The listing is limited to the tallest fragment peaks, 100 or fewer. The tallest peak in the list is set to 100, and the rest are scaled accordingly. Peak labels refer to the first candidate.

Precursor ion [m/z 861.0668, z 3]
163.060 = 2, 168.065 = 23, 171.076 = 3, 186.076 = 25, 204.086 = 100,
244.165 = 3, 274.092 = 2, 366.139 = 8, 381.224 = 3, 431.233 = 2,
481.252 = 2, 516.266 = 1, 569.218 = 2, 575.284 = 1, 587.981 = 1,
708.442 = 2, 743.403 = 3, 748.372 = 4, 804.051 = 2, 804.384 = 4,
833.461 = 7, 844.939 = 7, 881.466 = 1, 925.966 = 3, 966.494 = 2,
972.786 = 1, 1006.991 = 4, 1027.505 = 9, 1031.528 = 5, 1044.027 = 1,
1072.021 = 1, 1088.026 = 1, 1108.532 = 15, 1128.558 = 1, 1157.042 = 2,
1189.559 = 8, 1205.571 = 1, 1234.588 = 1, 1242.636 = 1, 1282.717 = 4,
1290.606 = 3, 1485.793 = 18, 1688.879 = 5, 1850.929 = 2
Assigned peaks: 244.165 is y2 +PK, 381.224 is y3 +H, 708.442 is y6 +TLI, 575.284 is b5, 168.065 is HexNAc-2H2O oxonium, 186.076 is HexNAc-H2O oxonium, 204.086 is HexNAc oxonium, 366.139 is HexHexNAc oxonium, 743.403 is Y1++, 844.939 is Y2++, 925.966 is Y3++, 1006.991 is Y4++, 1088.026 is Y5++, 1282.717 is Y0, 1485.793 is Y1, 1688.879 is Y2, 1850.929 is Y3
Peptide: AEFN[Glycan:HexNAc4Hex3]ITLIHPK - 0.90
Modified residues: an N-glycan of composition HexNAc4Hex3 on N4
Calculated monoisotopic mass: 2580.1841 Da
Mass error: -2.1 ppm
Share of listed intensity explained: 71%
Backbone bonds with an ion: 3 of 10

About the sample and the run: Protease for the digest: trypsin. Peptide fragmentation: HCD.